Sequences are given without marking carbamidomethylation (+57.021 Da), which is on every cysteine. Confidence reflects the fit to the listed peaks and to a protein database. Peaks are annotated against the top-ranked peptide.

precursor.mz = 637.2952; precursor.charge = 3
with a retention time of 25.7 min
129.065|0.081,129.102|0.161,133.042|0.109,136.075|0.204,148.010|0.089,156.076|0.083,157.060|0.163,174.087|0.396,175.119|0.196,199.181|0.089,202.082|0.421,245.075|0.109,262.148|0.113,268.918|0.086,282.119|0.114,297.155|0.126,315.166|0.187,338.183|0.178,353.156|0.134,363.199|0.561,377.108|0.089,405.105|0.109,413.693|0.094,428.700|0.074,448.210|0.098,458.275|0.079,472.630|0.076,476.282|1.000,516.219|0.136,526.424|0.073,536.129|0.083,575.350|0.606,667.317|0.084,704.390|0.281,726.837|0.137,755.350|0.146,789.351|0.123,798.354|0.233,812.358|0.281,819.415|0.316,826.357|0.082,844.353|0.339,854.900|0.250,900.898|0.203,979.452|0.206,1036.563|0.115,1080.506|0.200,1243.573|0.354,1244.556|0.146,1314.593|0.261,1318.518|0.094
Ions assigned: 133.042 (Imm-C(cam)), 136.075 (Imm-Y), 174.087 (a2), 175.119 (y1), 202.082 (b2), 245.075 (internal DE), 262.148 (y2), 282.119 (internal GSH), 297.155 (b3-H2O), 315.166 (b3), 353.156 (internal GSHA), 363.199 (y3), 405.105 (internal CDE), 458.275 (y4-H2O), 476.282 (y4), 575.350 (y5), 667.317 (b7), 704.390 (y6), 789.351 (y14-H2O++), 798.354 (y14++), 812.358 (b8-H2O), 819.415 (y7), 854.900 (y15++), 979.452 (y8), 1080.506 (y9), 1243.573 (y10), 1314.593 (y11), 1318.518 (b12-NH3)
Best match: NSIGSHAYTCDEVITSR
Confidence in the match: confident, 99%
Modifications: only the fixed ones; Calculated mass: 1908.8636 Da; Precursor mass error: +0.1 ppm; Cleavages seen: 13 of 16; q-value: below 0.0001

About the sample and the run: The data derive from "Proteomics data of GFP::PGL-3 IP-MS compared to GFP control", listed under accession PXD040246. The sample under study is from Caenorhabditis elegans. Sample details: material: embryos; treatment: heat stress (26 °C); extract: GFP-Trap immunoprecipitation. Cleavage enzyme: trypsin. The measurements used Orbitrap Exploris 480 as the mass spectrometer and HCD for fragmentation.